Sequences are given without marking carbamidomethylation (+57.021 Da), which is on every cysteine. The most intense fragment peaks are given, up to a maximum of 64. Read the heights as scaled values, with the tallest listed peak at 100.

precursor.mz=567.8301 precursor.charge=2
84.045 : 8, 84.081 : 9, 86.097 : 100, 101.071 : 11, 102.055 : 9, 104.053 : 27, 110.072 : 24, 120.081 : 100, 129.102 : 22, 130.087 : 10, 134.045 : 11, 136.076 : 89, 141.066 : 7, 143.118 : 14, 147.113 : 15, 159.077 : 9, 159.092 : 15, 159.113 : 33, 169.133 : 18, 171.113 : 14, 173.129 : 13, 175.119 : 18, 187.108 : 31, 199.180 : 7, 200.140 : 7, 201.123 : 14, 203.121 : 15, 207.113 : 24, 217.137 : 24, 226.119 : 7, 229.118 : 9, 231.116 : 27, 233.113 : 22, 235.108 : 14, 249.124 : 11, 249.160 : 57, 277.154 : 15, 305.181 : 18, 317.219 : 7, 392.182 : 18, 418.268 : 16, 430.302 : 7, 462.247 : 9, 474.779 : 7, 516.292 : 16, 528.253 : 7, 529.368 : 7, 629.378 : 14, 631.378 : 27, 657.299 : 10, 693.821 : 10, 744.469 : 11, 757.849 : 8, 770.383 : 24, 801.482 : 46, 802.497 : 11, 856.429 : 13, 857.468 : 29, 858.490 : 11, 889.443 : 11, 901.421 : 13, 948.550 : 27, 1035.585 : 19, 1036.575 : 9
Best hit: VSFGINVLSAK, probability 99%
Mods: none | Molecular formula: C52H87N13O15 | Monoisotopic mass: 1133.6445 Da | Precursor error: +1.0 ppm | Matched intensity: 40% | Cleavages seen: 7 of 10 | Protein match: Uncharacterized protein (PSYICH_LOCUS14941, A0A9P0D6B3) | Measured neutral mass: 1133.646 Da | Order taken from the database: G4-I5, N6-V7, S9-A10
Peak annotations:
  147.11 y1 +K
  305.18 y3 +SA
  418.27 y4 +L
  631.38 y6 +NV
  801.48 y8 +GI
  948.55 y9 +F
  474.78 y9++
  1035.59 y10 +S
  187.11 b2 +VS
  129.10 y1-H2O
  130.09 y1-NH3
  200.14 y2-H2O
  201.12 y2-NH3
  159.11 a2
  84.08 immonium K-NH3
  86.10 immonium L/I
  120.08 immonium F

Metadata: Sample source (organism): Psylliodes chrysocephalus. The sample: material: whole body, adult females (pool of 4). The proteins had been digested by trypsin. Fragment spectra were generated by HCD and measured on Q Exactive.